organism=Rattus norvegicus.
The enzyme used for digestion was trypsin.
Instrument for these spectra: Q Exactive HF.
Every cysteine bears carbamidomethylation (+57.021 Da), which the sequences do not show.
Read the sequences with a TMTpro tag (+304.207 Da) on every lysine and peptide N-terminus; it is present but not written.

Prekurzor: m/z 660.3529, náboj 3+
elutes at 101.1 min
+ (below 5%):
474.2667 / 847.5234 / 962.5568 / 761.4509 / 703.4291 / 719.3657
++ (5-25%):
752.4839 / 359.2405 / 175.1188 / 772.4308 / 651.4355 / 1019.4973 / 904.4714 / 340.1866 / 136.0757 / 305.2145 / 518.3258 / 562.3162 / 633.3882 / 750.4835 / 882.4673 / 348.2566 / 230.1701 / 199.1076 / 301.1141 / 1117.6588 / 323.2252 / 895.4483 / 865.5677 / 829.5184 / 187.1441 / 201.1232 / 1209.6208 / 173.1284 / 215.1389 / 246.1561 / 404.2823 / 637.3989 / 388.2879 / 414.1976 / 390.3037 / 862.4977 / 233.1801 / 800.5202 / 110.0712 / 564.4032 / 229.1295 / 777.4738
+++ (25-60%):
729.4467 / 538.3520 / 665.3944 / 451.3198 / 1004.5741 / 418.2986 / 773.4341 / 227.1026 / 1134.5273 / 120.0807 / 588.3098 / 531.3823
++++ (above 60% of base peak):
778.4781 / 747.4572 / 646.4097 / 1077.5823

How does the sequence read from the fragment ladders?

Precursor neutral mass is 1978.037 Da (m/z 660.3529, charge state 3+).

Starting from water plus a proton (19.018), the y series reads from the C-terminus:
y1 175.1188: +156.1010 = R
y2 246.1561: +71.0373 = A
y3 359.2405: +113.0844 = L/I
y4 474.2667: +115.0262 = D
y5 588.3098: +114.0431 = N
y7 772.4308: +184.1210 = possibly A + L/I (order not shown)
Step from the last y ion to MH+: 1206.61 = a gap, not read here

Take a proton (1.007) as the start and read the b series from the N-terminus:
b1 418.2986: +417.2913 = L/I with the terminal +304.21
b2 531.3823: +113.0837 = L/I
b3 646.4097: +115.0274 = D
b4 747.4572: +101.0475 = T

From b 747.4572, y 772.4308 and the neutral mass: 460.16 = a gap, not read here

So far the sequence reads LLDT(460.16 Da)(184.1210 Da)NDLAR, with masses in place of the unread parts. Read L as L or I.

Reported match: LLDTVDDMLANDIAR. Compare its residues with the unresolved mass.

- VDDM: calculated 460.163, observed 460.16
- LA: calculated 184.121, observed 184.1210
The whole peptide comes to 1978.037 Da, against 1978.037 measured.

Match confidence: 0.99
Ions assigned:
  175.1188 y1
  246.1561 y2
  359.2405 y3
  474.2667 y4
  588.3098 y5
  772.4308 y7
  418.2986 b1
  531.3823 b2
  646.4097 b3
  747.4572 b4
  229.1295 y2-NH3
  729.4467 b4-H2O
  390.3037 a1
  301.1141 int. AND
  414.1976 int. LAND
  305.2145 tag ion